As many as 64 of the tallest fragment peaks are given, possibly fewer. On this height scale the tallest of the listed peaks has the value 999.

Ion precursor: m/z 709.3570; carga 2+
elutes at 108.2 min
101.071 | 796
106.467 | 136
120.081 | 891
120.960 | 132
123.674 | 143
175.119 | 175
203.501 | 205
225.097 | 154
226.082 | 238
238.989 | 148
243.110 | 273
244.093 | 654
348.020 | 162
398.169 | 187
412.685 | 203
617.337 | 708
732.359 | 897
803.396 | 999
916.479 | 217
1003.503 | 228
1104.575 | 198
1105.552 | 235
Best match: QNATSLADSLNQR
Chance of being right: 99%
Formula: C56H96N20O23 | Precursor error: +2.6 ppm | Intensity explained: 64% | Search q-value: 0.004 | Neutral mass: 1416.699 Da | Specificity: one end was not made by the enzyme | Order not shown by the fragments: Q1-N2, S9-Q12
Fragment annotation: 175.119 = y1 +R, 617.337 = y5, 732.359 = y6 +D, 803.396 = y7 +A, 916.479 = y8 +L, 1003.503 = y9 +S, 1104.575 = y10 +T, 243.110 = b2 +QN, 225.097 = b2-H2O, 226.082 = b2-NH3, 398.169 = b4-NH3, 101.071 = a1

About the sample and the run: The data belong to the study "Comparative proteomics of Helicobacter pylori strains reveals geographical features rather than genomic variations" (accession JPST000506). Sample conditions: organism: Helicobacter pylori. Cleaved with trypsin.